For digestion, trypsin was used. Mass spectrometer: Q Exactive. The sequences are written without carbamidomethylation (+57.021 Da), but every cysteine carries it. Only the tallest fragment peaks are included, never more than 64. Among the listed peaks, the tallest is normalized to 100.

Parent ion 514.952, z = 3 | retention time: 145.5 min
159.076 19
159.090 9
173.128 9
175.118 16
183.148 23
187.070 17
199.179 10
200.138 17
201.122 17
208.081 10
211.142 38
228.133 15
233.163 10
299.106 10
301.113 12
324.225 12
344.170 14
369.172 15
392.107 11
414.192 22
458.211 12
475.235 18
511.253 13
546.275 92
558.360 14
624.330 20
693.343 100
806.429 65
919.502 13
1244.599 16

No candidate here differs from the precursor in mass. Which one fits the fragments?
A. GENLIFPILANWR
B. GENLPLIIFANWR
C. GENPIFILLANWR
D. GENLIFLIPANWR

The answer is B.

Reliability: very high
Ion assignments: a2 159.076 | immonium W 159.090 | y1 175.118 | internal-LP-CO 183.148 | b2 187.070 | internal-NL-CO 200.138 | internal-LP 211.142 | internal-NL 228.133 | b3 301.113 | internal-LPL 324.225 | y2-NH3 344.170 | b4 414.192 | y3-NH3 458.211 | y3 475.235 | b5 511.253 | y4 546.275 | b6 624.330 | y5 693.343 | y6 806.429 | y7 919.502